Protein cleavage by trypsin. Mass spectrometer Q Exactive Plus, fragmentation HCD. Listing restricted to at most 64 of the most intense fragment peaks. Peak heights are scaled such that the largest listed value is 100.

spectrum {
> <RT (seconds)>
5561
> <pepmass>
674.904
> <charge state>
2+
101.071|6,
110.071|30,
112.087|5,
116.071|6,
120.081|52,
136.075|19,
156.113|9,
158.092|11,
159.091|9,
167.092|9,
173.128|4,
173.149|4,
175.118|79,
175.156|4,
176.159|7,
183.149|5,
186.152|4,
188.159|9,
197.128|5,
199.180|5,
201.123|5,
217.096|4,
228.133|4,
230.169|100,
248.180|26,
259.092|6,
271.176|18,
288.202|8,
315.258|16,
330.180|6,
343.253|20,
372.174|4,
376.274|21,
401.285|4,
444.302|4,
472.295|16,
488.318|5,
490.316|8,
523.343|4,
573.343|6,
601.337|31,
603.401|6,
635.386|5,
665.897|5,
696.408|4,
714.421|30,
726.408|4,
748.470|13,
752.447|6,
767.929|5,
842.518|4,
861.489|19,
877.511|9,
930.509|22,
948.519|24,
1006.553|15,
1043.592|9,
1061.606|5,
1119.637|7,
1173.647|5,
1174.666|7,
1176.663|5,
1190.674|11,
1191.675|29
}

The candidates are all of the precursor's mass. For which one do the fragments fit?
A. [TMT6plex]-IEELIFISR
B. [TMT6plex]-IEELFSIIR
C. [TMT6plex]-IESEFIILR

Candidate B. For the b and y ions, the match counts are 9 for A, 15 for B and 9 for C.

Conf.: secure
What each peak is:
| m/z | ion |
|---|---|
| 230.169 | intact tag |
| 175.118 | y1 |
| 120.081 | immonium F |
| 601.337 | b3 |
| 714.421 | b4 |
| 948.519 | b6 |
| 930.509 | b6-H2O |
| 343.253 | b1 |
| 861.489 | b5 |
| 271.176 | y2-NH3 |
| 472.295 | b2 |
| 315.258 | a1 |
| 1006.553 | y8 |
| 748.470 | y6 |
| 158.092 | y1-NH3 |
| 1043.592 | b7-H2O |
| 877.511 | y7 |
| 288.202 | y2 |
| 259.092 | int(EE) |
| 573.343 | a3 |
| 635.386 | y5 |
| 665.897 | parent-H2O^2 |
| 1061.606 | b7 |
| 488.318 | y4 |
| 112.087 | immonium R-NH3 |
| 201.123 | int(SI) |
| 372.174 | int(EEL) |
| 444.302 | a2 |
| 401.285 | y3 |
| 696.408 | b4-H2O |
| 173.128 | int(SI-CO) |